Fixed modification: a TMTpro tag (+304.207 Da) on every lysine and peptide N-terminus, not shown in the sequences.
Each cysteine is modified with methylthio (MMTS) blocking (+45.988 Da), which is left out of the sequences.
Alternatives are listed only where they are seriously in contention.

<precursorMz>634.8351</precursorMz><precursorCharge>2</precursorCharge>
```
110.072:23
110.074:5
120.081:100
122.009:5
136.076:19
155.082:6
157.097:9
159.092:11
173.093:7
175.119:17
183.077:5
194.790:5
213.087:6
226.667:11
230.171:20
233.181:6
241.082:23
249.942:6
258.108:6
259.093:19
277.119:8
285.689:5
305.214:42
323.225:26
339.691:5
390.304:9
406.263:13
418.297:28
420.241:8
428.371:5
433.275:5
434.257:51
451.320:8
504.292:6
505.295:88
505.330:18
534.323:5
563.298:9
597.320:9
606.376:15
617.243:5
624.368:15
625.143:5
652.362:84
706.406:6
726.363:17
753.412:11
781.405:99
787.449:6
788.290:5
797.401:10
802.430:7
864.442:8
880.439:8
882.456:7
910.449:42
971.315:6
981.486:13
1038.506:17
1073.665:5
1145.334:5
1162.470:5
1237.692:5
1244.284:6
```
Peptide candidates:
1. EAFEEAGVL (firm, 99%)
PTMs: only the fixed ones | Molecular formula: C51[13C]7H90N10[15N]2O19 | Matched intensity: 61% | Bonds covered: 7 of 8 | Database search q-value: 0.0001 | Protein's organism: Homo sapiens
Fragment assignments:
```
110.072:23 <n/a>
110.074:5 <n/a>
120.081:100 <imm. F>
122.009:5 <n/a>
136.076:19 <n/a>
155.082:6 <n/a>
157.097:9 <int(GV)>
159.092:11 <n/a>
173.093:7 <n/a>
175.119:17 <n/a>
183.077:5 <n/a>
194.790:5 <n/a>
213.087:6 <n/a>
226.667:11 <n/a>
230.171:20 <n/a>
233.181:6 <n/a>
241.082:23 <int(EE-H2O)>
249.942:6 <n/a>
258.108:6 <int(EAG)>
259.093:19 <int(EE)>
277.119:8 <int(FE)>
285.689:5 <n/a>
305.214:42 <intact tag>
323.225:26 <n/a>
339.691:5 <n/a>
390.304:9 <n/a>
406.263:13 <a1+>
418.297:28 <n/a>
420.241:8 <n/a>
428.371:5 <n/a>
433.275:5 <n/a>
434.257:51 <b1+>
451.320:8 <n/a>
504.292:6 <n/a>
505.295:88 <b2+>
505.330:18 <n/a>
534.323:5 <n/a>
563.298:9 <n/a>
597.320:9 <n/a>
606.376:15 <n/a>
617.243:5 <n/a>
624.368:15 <a3+>
625.143:5 <n/a>
652.362:84 <b3+>
706.406:6 <n/a>
726.363:17 <n/a>
753.412:11 <a4+>
781.405:99 <b4+>
787.449:6 <n/a>
788.290:5 <n/a>
797.401:10 <n/a>
802.430:7 <n/a>
864.442:8 <n/a>
880.439:8 <n/a>
882.456:7 <a5+>
910.449:42 <b5+>
971.315:6 <n/a>
981.486:13 <b6+>
1038.506:17 <b7+>
1073.665:5 <n/a>
1145.334:5 <n/a>
1162.470:5 <n/a>
1237.692:5 <n/a>
1244.284:6 <n/a>
```

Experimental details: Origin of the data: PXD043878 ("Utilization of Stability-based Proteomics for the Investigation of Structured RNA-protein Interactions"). The analysed material came from Homo sapiens. The sample: strain: LNCaP; material: nuclear lysate. Protease used: trypsin. Acquired on Orbitrap Exploris 480 with HCD.